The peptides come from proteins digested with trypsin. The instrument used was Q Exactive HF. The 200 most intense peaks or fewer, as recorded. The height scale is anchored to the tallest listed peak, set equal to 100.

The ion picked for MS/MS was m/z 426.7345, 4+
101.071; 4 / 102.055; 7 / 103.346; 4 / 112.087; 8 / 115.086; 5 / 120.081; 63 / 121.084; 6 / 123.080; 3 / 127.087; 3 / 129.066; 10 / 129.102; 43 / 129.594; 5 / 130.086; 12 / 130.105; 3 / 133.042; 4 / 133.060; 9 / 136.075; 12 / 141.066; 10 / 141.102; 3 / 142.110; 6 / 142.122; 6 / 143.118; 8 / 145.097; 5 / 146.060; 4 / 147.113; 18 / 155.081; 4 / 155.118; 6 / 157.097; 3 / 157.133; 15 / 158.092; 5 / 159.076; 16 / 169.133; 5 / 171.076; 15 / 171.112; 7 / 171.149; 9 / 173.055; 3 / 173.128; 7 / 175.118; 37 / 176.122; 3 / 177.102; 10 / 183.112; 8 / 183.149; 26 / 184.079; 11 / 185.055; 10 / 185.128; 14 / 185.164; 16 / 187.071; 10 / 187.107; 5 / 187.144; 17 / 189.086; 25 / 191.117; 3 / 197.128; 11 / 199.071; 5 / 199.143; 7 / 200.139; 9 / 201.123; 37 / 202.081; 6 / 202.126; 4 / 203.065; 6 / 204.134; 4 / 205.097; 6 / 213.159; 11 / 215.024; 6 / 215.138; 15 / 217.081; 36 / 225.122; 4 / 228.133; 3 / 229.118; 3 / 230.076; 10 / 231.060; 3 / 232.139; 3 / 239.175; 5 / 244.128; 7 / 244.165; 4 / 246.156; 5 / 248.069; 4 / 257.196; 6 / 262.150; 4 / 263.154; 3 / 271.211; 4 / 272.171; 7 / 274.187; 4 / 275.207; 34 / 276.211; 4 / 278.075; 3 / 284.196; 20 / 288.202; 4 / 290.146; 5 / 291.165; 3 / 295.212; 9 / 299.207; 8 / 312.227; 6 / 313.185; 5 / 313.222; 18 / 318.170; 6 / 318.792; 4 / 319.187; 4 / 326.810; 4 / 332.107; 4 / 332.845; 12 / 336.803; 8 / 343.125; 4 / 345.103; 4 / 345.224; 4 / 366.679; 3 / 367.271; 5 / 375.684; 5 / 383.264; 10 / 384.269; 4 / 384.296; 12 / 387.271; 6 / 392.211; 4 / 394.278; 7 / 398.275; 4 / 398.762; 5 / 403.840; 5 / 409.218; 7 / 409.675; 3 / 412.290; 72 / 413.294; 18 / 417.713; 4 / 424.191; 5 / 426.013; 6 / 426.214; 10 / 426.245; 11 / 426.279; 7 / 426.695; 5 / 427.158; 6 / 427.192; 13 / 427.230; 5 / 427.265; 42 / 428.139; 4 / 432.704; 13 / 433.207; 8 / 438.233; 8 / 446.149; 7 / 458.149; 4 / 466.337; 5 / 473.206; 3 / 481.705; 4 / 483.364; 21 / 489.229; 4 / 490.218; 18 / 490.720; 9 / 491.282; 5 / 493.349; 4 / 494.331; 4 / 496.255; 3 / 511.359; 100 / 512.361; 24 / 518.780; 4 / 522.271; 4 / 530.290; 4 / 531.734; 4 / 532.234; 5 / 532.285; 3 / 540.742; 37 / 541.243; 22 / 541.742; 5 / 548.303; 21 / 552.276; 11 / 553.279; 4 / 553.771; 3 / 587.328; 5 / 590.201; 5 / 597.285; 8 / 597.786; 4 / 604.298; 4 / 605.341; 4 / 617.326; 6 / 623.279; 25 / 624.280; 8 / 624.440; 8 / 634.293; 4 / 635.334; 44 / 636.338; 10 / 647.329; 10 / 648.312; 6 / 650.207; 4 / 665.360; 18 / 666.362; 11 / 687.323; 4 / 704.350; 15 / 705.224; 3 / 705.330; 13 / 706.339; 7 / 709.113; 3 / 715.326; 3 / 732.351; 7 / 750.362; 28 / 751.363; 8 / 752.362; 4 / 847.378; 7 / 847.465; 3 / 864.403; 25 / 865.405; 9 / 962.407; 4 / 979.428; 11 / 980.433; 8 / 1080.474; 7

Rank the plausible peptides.
#1 KALVVITDNN[+0.9840]SGTDKK: 99%

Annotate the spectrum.
b5 511.359 | b4 412.290 | y6 635.334 | y1-H2O 129.102 | y10 2+ 540.742 | y2 275.207 | y7 750.362 | y8 864.403 | b5 iso1 512.361 | y10 2+ iso1 541.243 | a5 483.364 | y5 548.303 | ALV internal 284.196 | y1 147.113 | y9 2+ 490.218 | b3 313.222 | b4 iso1 413.294 | y8 2+ 432.704 | a4 384.296 | y1-NH3 130.086 | y9 979.428 | y6 iso1 636.338 | ALVV internal 383.264 | b3-H2O 295.212 | y8 iso1 865.405 | b2 200.139 | y9 2+ iso1 490.720 | y8 2+ iso1 433.207 | y7 iso1 751.363 | b2-NH3 183.112 | y9 iso1 980.433 | y11 2+ 597.285 | b6 624.440 | y7-H2O 732.351 | y8-NH3 847.378 | b4-H2O 394.278 | y10 1080.474 | TDNN[+0.9840] internal 446.149 | y6 2+ 318.170 | y2-H2O 257.196 | LVV internal 312.227 | y6-H2O 617.326 | y2-NH3 2+ 129.594 | y7 2+ 375.684 | y3-NH3 2+ 187.107 | y10 2+ iso2 541.742 | y10-NH3 2+ 532.234 | y4 491.282 | y8-NH3 2+ 424.191 | y9-NH3 2+ 481.705 | y10-H2O 2+ 531.734 | b5-H2O 493.349 | y9-NH3 962.407 | y5-H2O 530.290 | y11 2+ iso1 597.786 | b5-NH3 494.331 | ALVV internal iso1 384.269 | y2 iso1 276.211 | y7 iso2 752.362 | DNN[+0.9840] internal 345.103 | y1-H2O iso1 130.105 | y7-H2O 2+ 366.679

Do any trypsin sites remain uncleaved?
2, namely after K1 and K15.

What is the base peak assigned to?
At m/z 511.359: b5, corresponding to the first 5 residues (KALVV), charge 1+.

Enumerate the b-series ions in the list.
b2, b3, b4, b5 and b6.